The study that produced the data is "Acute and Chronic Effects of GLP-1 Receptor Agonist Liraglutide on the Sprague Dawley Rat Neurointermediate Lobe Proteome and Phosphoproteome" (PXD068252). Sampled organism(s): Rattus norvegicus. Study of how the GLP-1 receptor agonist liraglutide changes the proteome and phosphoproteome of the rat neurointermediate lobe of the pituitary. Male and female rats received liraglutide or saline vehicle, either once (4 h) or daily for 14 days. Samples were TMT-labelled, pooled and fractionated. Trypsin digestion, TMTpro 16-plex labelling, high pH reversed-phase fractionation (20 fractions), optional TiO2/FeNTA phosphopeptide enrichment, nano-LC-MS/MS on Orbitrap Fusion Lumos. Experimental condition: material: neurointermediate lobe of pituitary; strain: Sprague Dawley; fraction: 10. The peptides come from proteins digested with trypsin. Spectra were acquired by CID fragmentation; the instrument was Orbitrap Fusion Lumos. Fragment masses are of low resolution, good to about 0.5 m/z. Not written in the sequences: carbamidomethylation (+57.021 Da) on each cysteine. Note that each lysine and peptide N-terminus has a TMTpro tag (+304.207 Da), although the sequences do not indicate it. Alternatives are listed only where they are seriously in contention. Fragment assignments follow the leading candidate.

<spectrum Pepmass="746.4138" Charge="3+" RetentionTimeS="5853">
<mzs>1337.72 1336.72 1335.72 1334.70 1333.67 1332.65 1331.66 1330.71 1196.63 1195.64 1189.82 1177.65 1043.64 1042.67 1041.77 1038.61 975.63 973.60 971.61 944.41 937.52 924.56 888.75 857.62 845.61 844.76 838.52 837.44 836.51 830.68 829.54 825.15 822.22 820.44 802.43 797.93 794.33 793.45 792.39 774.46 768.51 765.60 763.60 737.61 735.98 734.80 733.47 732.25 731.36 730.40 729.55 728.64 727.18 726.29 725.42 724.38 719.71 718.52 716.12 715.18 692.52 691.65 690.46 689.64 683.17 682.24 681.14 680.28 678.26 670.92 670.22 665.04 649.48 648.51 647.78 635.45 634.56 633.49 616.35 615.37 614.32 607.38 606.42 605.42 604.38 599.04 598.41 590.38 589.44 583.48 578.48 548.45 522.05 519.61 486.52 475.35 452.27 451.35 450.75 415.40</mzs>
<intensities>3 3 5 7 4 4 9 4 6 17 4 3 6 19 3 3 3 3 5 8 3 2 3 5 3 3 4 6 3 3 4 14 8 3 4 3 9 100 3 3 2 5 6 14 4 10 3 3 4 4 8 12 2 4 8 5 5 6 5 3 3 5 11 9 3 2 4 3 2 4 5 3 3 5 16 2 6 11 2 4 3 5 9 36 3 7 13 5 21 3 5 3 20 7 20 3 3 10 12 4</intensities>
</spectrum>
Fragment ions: 486.52 -> b8++, 522.05 -> b9++, 589.44 -> y5+, 590.38 -> y5+ M+1, 598.41 -> y11++, 633.49 -> b4+, 690.46 -> y6+, 691.65 -> y6+ M+1, 825.15 -> b15++, 829.54 -> b6+, 830.68 -> b6+ M+1, 837.44 -> y7+, 838.52 -> y7+ M+1, 924.56 -> y8+, 971.61 -> b8+, 1042.67 -> b9+, 1043.64 -> b9+ M+1, 1195.64 -> y11+, 1196.63 -> y11+ M+1
Likeliest peptide: AVGTPVAAAPSSSFTPGFLR [confident]
Modified residues: only the fixed ones
Molecular formula: C96[13C]7H162N24[15N]2O29
Calculated mass: 2236.2177 Da
Bond coverage: 8 of 19
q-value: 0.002